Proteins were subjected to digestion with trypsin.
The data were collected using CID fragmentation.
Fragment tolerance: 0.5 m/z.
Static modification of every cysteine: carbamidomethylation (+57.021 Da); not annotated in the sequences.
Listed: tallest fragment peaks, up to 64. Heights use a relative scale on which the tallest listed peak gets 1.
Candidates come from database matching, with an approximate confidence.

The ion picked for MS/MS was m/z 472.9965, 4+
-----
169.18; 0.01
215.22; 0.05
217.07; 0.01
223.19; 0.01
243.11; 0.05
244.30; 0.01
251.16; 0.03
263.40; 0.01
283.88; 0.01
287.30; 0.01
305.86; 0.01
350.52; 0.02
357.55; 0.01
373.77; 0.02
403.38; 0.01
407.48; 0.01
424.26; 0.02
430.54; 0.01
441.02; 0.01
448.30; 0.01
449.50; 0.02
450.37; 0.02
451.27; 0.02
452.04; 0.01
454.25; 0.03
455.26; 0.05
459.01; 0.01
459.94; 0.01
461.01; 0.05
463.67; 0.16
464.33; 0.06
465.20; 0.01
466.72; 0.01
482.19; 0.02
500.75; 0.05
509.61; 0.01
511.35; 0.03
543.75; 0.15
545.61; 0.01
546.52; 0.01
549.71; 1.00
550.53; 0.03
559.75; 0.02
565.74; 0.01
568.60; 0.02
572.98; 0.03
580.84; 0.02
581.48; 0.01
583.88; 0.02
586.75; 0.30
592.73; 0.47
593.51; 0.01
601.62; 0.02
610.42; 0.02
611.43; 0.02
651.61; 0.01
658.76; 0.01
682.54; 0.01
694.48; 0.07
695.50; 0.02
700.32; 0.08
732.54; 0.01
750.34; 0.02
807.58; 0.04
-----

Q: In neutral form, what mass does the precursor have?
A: The calculation (m/z − 1.00728) × 4 returns 1887.957 Da.

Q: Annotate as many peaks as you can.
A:
- a2, 215.22
- b2, 243.11
- y5^2, 373.77
- b8-18^2, 455.26
- b8^2, 464.33
- y3, 511.35
- y13-18^3, 543.75
- y13^3, 549.71
- y14-18^3, 586.75
- y14^3, 592.73
- y4, 610.42

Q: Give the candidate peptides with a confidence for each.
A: IEFTGNK(+8)ETDK(+8)VYYR(+10)
Confidence in the match: 99%

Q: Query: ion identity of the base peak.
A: Identity of m/z 549.71: y13^3 - the last 13 residues (FTGNKETDKVYYR), charge 3+.